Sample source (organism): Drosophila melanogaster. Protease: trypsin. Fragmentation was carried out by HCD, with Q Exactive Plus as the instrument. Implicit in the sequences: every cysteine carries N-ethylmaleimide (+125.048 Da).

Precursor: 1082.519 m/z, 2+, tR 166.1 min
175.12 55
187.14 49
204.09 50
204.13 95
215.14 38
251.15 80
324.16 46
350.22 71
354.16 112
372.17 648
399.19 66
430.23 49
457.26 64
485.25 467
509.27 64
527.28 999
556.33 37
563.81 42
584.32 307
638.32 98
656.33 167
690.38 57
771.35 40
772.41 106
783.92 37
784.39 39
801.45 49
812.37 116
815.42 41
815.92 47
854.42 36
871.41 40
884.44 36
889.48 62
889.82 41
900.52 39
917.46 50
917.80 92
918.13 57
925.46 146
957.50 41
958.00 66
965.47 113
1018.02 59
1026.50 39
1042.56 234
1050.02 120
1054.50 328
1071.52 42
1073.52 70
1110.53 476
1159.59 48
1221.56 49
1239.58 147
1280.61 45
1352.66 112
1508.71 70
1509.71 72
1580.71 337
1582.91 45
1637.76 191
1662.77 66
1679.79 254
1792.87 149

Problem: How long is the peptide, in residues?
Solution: 18 residues in total.

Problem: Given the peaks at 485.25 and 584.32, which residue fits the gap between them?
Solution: Observed 99.07, residue mass 99.07, matched to valine (V).

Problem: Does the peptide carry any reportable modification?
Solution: None.

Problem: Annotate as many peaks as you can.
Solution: 204.13 y2 +GK, 430.23 y4 +PE, 527.28 y5 +P, 656.33 y6 +E, 771.35 y7 +D, 884.44 y8 +L, 1110.53 y10 +PE, 1239.58 y11 +E, 1352.66 y12 +L, 1580.71 y13 +C, 1679.79 y14 +V, 1792.87 y15 +L, 965.47 y16++ +H, 372.17 b3 +AYH, 485.25 b4 +L, 584.32 b5 +V, 812.37 b6 +C, 925.46 b7 +L, 1054.50 b8 +E, 1280.61 b10 +PE, 1508.71 b12 +LD, 1637.76 b13 +E, 509.27 y5-H2O, 638.32 y6-H2O, 1221.56 y11-H2O, 1662.77 y14-NH3, 354.16 b3-H2O, 457.26 a4, 556.33 a5, 1026.50 a8, 1073.52 prec-H2O++, 251.15 internal-HL, 324.16 internal-EPP, 350.22 internal-HLV, 1509.71 b12 13C

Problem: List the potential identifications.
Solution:
  AYHLVCLEPELDEPPEGK	99%

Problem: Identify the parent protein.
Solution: Chromodomain-helicase-DNA-binding protein Mi-2 homolog (Mi-2, O97159), residues 398 to 415; it is shared, with other genes numbering 1.

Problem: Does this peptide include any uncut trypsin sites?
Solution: Missed sites: 0.